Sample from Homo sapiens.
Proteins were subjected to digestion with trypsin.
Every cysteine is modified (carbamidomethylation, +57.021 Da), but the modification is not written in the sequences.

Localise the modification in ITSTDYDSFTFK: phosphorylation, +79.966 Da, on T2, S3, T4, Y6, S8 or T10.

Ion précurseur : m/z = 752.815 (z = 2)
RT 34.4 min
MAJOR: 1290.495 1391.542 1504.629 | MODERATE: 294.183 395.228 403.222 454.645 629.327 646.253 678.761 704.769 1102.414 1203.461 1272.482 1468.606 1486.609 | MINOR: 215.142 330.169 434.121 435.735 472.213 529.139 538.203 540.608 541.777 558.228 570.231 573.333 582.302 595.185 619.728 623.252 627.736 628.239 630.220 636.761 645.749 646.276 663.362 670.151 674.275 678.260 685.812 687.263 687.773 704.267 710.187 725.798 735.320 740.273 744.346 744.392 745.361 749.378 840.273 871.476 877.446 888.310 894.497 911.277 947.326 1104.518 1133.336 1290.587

The site of modification is Y6; the peptide is ITSTDY(ph)DSFTFK. The modification must be on Y6, not on T4, to fit b4 at 403.222 and y8 at 1102.414. For y5 at 629.327 and y6 at 744.346, Y6 gives a match and placement on S8 gives none. Ion(s) b4 at 403.222, y8 at 1102.414 and y9 at 1203.461: match for Y6, no match for S3.

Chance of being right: 0.95
Fragment ions: b2 = 215.14, y2 = 294.18, y3 = 395.23, b4 = 403.22, y5 = 629.33, y10²⁺ = 645.75, y11-H2O²⁺ = 687.26, y11-NH3²⁺ = 687.77, y6 = 744.35, y8 = 1102.41, y9 = 1203.46, y10-H2O = 1272.48, y10 = 1290.50, y11 = 1391.54, p = 1504.63